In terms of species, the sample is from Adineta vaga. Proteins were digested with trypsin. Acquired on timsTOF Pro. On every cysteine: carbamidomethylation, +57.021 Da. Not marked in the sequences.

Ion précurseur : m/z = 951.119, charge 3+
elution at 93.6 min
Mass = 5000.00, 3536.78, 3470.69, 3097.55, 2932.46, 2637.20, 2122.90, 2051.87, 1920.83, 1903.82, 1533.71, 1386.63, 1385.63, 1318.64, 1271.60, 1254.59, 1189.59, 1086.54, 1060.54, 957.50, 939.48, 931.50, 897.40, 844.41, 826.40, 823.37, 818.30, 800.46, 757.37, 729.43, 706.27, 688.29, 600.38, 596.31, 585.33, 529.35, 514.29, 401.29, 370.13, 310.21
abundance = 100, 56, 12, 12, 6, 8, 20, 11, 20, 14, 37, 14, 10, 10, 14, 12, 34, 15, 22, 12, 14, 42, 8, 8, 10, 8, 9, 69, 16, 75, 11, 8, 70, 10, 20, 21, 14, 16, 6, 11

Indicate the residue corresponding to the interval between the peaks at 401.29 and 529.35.
Gap of 128.06 observed, consistent with residue mass 128.06 for glutamine (Q).

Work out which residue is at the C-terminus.
Arginine, R.

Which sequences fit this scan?
1. LTLADAGDSIEDANFEEEMAEAQLLR - secure

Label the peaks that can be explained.
y3 401.29
y4 529.35
y5 600.38
y6 729.43
y7 800.46
y8 931.50
y9 1060.54
y10 1189.59
y11 1318.64
y24 2637.20
b5 514.29
b6 585.33
b8 757.37
b9 844.41
b10 957.50
b11 1086.54
b14 1386.63
b15 1533.71
b18 1920.83
b19 2051.87
b20 2122.90
b3-H2O 310.21
b9-H2O 826.40
b10-H2O 939.48
b13-H2O 1254.59
b18-NH3 1903.82

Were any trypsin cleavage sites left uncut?
None.